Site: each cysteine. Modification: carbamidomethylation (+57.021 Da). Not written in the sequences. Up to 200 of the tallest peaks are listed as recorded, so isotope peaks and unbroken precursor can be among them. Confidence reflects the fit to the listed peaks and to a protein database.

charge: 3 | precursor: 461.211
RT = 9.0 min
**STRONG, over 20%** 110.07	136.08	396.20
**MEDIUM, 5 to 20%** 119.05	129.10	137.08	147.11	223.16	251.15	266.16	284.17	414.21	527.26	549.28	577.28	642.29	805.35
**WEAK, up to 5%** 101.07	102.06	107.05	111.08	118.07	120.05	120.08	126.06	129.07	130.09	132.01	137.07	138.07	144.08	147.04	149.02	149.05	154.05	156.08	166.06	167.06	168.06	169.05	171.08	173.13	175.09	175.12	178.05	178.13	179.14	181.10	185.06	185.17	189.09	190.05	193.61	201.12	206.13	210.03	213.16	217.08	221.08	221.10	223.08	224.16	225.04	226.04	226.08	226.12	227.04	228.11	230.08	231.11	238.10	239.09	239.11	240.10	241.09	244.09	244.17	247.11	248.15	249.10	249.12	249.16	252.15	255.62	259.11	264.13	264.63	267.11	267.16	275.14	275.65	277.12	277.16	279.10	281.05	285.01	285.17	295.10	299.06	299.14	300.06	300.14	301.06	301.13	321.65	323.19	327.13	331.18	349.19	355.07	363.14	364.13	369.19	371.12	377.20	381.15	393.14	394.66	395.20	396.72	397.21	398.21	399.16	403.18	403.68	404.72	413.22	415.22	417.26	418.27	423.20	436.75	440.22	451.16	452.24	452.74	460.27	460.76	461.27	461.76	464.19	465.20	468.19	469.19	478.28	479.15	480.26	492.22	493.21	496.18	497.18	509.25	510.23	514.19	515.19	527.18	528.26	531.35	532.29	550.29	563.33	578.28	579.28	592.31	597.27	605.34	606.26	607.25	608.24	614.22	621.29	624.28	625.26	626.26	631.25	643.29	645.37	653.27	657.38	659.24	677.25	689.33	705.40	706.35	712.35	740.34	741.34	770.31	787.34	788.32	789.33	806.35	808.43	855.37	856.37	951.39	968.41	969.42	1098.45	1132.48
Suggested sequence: HIYYYDNEHK, probability 0.99
Modified residues: none
Chemical formula: C64H84N16O19
Monoisotopic mass: 1380.6099 Da
Bond coverage: 8 of 9
Taxon: Plasmodium falciparum
Neutral mass: 1380.611 Da
Annotation: 136.08 is Imm-Y; 110.07 is Imm-H; 396.20 is b3-H2O; 414.21 is b3; 223.16 is a2; 251.15 is b2; 577.28 is b4; 642.29 is y5; 284.17 is y2; 527.26 is y4; 137.08 is Imm-Y isotope; 549.28 is a4; 129.10 is y1-H2O; 805.35 is y6; 147.11 is y1; 266.16 is y2-H2O; 625.26 is y5-NH3; 299.14 is internal YY-CO; 578.28 is b4 isotope; 415.22 is b3 isotope; 397.21 is b3-H2O isotope; 130.09 is y1-NH3; 643.29 is y5 isotope; 496.18 is internal DNEH; 395.20 is y3-H2O; 267.11 is internal EH; 624.28 is y5-H2O; 249.16 is internal IY-CO; 413.22 is y3; 249.10 is internal EH-H2O; 264.13 is y4 2+; 550.29 is a4 isotope; 806.35 is y6 isotope; 381.15 is internal NEH; 510.23 is y4-NH3; 224.16 is a2 isotope; 968.41 is y7; 528.26 is y4 isotope; 252.15 is b2 isotope; 102.06 is Imm-E; 277.16 is internal IY; 788.32 is y6-NH3; 111.08 is Imm-H isotope; 403.18 is y6 2+; 740.34 is b5; 969.42 is y7 isotope; 279.10 is internal YD; 285.17 is y2 isotope; 327.13 is internal YY; 363.14 is internal NEH-H2O; 787.34 is y6-H2O; 321.65 is y5 2+; 255.62 is y4-NH3 2+; 230.08 is internal DN; 855.37 is b6; 509.25 is y4-H2O; 300.14 is internal YY-CO isotope; 712.35 is a5; 741.34 is b5 isotope; 856.37 is b6 isotope; 226.08 is internal NE-H2O; 398.21 is b3-H2O 2nd isotope; 394.66 is y6-NH3 2+; 244.09 is internal NE; 264.63 is y4 2+ isotope; 393.14 is internal YDN; 267.16 is y2-H2O isotope; 440.22 is internal IYY; 579.28 is b4 2nd isotope; 403.68 is y6 2+ isotope; 789.33 is y6-NH3 isotope; 239.11 is internal EH-CO; 1098.45 is b8

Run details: Sample: Plasmodium falciparum 3D7. Conditions of this sample: strain: 3D7; material: gametocytes; extract: acid-extracted histones, in-gel digest. Peptides were produced with trypsin as the protease. Analysis was carried out on Q Exactive Plus.